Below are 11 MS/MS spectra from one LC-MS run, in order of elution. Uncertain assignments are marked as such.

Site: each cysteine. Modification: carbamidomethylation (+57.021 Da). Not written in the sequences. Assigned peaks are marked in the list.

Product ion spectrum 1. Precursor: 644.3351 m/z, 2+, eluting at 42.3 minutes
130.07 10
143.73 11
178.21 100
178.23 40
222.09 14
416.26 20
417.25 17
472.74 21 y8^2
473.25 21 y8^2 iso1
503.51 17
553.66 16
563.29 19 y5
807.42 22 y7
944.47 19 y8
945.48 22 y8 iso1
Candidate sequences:
- TK[GG]HMLPSGFR (prob. 0.90)

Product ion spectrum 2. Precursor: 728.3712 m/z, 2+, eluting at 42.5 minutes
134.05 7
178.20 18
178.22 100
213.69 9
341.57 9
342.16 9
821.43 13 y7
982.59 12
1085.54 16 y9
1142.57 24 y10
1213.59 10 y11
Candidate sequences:
- K[GG]AGTYFSNQAVR (prob. 0.90)

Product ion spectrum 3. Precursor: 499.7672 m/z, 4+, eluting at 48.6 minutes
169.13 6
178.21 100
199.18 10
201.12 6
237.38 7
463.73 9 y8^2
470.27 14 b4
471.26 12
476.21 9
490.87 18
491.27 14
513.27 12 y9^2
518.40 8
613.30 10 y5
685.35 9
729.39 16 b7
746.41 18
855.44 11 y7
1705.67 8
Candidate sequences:
- VRVDSTAK[GG]VAEIEHAEK (prob. 0.90)

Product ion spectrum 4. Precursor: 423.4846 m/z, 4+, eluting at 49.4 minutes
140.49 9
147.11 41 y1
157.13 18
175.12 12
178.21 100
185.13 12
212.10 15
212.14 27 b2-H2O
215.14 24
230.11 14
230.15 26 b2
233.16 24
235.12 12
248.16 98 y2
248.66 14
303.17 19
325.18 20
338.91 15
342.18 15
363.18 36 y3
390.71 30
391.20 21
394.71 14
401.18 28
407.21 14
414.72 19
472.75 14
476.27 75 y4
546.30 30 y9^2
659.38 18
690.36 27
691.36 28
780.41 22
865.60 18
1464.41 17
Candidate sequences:
- KTQK[GG]CLQTLLDTK (prob. 0.65)
- K[GG]TQKCLQTLLDTK (prob. 0.30)
These differ only in where the modification sits.

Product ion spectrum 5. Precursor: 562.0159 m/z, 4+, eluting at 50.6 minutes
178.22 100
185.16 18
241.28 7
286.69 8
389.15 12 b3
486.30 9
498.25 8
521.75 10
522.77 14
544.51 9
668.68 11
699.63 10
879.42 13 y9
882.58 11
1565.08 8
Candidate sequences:
- CDLVLDAAHEK[GG]STESSSGPK (prob. 0.50)
- CDLVLDAAHEKSTESSSGPK[GG] (prob. 0.10)
- something else (prob. 0.40)
These differ only in where the modification sits.

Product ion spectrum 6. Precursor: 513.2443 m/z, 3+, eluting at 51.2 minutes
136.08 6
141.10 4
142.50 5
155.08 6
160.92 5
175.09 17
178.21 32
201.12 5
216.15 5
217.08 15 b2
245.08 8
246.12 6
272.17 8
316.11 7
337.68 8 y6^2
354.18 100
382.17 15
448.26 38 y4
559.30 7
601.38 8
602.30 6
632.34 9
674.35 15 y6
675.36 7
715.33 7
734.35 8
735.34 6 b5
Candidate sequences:
- TDFK[GG]EEPEPGFK (prob. 0.90)

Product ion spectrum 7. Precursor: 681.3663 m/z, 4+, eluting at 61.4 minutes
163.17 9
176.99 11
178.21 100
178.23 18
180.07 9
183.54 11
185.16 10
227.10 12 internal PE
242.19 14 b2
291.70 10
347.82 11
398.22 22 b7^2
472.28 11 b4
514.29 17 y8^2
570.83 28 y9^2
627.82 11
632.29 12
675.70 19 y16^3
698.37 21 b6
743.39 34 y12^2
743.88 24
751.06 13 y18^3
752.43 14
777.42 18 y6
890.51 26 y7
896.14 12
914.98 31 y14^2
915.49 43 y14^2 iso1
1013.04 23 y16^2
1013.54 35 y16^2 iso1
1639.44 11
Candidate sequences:
- LKETPEPVTK[GG]TEDIHLFQQQVK (prob. 0.90)

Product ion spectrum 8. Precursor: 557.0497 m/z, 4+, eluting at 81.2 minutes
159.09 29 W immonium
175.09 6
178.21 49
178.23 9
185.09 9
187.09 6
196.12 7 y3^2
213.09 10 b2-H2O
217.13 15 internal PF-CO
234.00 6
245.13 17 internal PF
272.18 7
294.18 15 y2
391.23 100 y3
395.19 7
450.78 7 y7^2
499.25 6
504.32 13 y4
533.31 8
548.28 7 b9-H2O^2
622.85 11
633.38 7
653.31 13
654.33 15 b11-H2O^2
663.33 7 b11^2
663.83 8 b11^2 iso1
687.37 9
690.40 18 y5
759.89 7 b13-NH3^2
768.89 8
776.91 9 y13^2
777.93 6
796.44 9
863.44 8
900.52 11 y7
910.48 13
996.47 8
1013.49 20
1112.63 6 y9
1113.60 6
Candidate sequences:
- ETVTK[GG]GFVHPDPLWIPFK (prob. 0.90)

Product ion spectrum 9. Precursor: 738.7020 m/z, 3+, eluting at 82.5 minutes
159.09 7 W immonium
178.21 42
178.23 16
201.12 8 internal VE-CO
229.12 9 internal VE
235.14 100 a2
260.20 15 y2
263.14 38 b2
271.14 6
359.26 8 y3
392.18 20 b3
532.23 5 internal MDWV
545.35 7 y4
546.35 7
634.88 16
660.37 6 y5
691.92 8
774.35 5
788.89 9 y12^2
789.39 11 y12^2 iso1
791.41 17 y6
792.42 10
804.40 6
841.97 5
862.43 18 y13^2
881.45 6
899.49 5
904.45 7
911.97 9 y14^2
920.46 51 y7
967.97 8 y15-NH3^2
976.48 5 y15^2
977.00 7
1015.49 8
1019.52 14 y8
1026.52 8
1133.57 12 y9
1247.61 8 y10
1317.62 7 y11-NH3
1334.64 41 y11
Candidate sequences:
- YVEVFK[GG]SNNVEMDWVLK (prob. 0.99)

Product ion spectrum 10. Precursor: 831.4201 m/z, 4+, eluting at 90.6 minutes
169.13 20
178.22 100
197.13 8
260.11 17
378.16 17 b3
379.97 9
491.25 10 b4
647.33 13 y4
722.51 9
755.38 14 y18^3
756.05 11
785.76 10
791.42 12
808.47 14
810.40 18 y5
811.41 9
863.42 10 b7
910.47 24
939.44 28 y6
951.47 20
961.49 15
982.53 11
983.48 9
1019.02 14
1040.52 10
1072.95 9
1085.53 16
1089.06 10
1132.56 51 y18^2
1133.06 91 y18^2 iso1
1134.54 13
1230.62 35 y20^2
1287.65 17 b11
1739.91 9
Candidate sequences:
- VDYIMQLPVPMDAALNKEELLEYEEK[GG]K (prob. 0.85)
- VDYIMQLPVPMDAALNKEELLEYEEKK[GG] (prob. 0.05)
These differ only in where the modification sits.

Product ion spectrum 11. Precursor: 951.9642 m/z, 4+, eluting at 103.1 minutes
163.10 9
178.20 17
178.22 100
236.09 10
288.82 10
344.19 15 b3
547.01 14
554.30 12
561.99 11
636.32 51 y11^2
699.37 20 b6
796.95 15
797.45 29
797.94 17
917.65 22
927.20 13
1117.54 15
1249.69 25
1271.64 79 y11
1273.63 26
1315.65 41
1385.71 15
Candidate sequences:
- [Acetyl]-STIQNLQSFDPFADATK[GG]GDDLLPAGTEDYIHIR (prob. 0.60)
- something else (prob. 0.40)

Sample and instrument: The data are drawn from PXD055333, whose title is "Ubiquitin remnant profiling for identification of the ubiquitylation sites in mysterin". This one is from Homo sapiens. Conditions of this sample: strain: HEK293T; material: cells; genotype: mysterin RING finger mutant (H4014N) overexpression; extract: K-ε-GG ubiquitin remnant peptide enrichment. Proteins were proteolysed with trypsin. The measurements used Orbitrap Fusion Lumos as the mass spectrometer and HCD for fragmentation.